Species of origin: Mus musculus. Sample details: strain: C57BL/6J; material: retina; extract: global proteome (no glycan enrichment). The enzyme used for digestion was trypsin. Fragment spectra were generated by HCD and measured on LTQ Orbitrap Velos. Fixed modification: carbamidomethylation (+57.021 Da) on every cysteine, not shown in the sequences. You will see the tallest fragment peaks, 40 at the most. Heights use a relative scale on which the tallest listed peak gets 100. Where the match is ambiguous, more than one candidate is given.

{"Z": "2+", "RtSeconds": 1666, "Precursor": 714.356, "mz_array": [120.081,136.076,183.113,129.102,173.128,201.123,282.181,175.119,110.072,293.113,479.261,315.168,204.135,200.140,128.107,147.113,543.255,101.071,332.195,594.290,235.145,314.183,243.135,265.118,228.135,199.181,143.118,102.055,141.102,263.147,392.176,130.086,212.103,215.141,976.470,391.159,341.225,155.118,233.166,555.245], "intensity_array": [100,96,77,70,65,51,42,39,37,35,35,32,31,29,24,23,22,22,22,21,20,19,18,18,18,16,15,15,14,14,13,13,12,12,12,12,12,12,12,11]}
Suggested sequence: VTVYELEN(deam)FQGK
Estimated confidence: 99%
Not ruled out: -
PTMs: deamidation on N8
Theoretical neutral mass: 1426.6980 Da
Matched intensity: 71%
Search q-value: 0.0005
Protein match: Beta-crystallin B3 (Crybb3, Q9JJU9)
Position in protein: 26-37
Species: Mus musculus
Residues whose order the peaks leave open: V1-T2, V3-E7
Annotated peaks:
* 101.071 = Imm-Q
* 102.055 = Imm-E
* 120.081 = Imm-F
* 129.102 = y1-H2O
* 130.086 = y1-NH3
* 136.076 = Imm-Y
* 147.113 = y1
* 173.128 = a2
* 183.113 = b2-H2O
* 201.123 = b2
* 204.135 = y2
* 215.141 = internal-EL-CO
* 243.135 = internal-EL
* 265.118 = internal-YE-CO
* 282.181 = b3-H2O
* 293.113 = internal-YE
* 314.183 = y3-H2O
* 315.168 = y3-NH3
* 332.195 = y3
* 391.159 = internal-N(deam)FQ
* 479.261 = y4
* 594.290 = y5